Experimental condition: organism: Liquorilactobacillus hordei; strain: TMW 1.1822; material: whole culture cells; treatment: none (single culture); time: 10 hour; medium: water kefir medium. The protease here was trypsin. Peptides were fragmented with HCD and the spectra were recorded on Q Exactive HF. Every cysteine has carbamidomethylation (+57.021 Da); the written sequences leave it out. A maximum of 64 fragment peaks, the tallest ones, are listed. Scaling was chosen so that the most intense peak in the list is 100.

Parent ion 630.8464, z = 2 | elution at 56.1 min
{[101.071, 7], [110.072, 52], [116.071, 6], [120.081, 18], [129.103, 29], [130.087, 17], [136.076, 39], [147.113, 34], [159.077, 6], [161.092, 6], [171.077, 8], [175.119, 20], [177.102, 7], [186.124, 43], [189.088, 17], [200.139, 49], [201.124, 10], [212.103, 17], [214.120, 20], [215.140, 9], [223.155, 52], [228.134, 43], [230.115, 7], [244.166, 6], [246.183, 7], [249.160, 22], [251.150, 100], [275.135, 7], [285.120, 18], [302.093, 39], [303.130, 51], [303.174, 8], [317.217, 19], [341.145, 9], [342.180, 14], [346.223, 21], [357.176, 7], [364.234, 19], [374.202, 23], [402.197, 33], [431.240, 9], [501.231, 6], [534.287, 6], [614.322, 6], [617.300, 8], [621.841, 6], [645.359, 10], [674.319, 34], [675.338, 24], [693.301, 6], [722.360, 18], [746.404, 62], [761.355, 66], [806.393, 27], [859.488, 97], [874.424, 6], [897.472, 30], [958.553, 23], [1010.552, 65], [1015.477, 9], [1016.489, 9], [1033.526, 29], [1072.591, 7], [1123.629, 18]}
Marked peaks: 251.150: b2 | 1010.552: y9 | 223.155: a2 | 110.072: H immonium | 136.076: Y immonium | 147.113: y1 | 897.472: y8 | 129.103: y1-18 | 346.223: b3-18 | 364.234: b3 | 1123.629: y10 | 130.087: y1-17 | 101.071: Q immonium | 621.841: prec-18^2 | 534.287: y5
Proposed sequence: HLISYLSATQK, probability 0.90
Modifications: none; Elemental formula: C57H93N15O17; Precursor error: -7.2 ppm; Explained intensity: 33%; Cleavages seen: 5 of 10; From protein: DNA mismatch repair protein MutS (mutS, A0A3Q8CSI7); Residues: 226-236; Species: Liquorilactobacillus hordei; Order not fixed by the main ion series: S4-L6, S7-Q10